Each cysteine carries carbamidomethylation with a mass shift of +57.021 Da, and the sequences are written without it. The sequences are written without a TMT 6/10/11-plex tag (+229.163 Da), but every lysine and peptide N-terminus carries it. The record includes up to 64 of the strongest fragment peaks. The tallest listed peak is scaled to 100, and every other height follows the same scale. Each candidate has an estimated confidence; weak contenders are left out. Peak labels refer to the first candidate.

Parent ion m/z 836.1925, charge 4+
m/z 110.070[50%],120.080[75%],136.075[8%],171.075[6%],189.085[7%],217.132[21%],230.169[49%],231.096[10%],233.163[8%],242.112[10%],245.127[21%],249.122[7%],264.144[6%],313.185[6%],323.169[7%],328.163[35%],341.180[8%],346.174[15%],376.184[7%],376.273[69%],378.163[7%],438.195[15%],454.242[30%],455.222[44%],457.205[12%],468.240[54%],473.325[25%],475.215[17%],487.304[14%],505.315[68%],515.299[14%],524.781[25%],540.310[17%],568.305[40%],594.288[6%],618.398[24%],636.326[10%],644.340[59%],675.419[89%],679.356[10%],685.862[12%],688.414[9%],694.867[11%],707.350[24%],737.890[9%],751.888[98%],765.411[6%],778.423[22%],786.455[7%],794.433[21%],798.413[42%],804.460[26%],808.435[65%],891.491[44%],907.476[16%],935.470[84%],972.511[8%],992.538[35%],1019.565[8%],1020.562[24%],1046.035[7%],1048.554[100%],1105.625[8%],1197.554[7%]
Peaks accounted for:
ion	m/z
imm H	110.070
imm F	120.080
internal TS-H2O	171.075
internal TS	189.085
internal PF-CO	217.132
intact tag	230.169
internal TE	231.096
internal PGS	242.112
internal PF	245.127
internal FT	249.122
internal PFT-H2O	328.163
internal PGSV	341.180
internal PFT	346.174
y1	376.273
internal FTE	378.163
internal PGSVN	455.222
b7++	468.240
internal PFTE	475.215
a3	487.304
y2	505.315
b3	515.299
b8++	524.781
internal PGSVNI	568.305
y3	618.398
b11-H2O++	636.326
b4	644.340
y4	675.419
b12-H2O++	685.862
b12++	694.867
b13++	751.888
y5-H2O	786.455
b6	798.413
y5	804.460
b14++	808.435
y6	891.491
a7	907.476
b7	935.470
y7	992.538
a8	1020.562
b8	1048.554
y8	1105.625
Peptide call: DGIEPGHIPGSVNIPFTEFLTSEGLEK
Certainty: 0.99
Alternative assignments: none close
Molecular formula: C146[13C]8H239N33[15N]2O47
Calculated monoisotopic mass: 3340.7597 Da
Share of listed intensity explained: 84%
Observed mass: 3340.741 Da

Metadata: Digest: trypsin. Fragmented using HCD.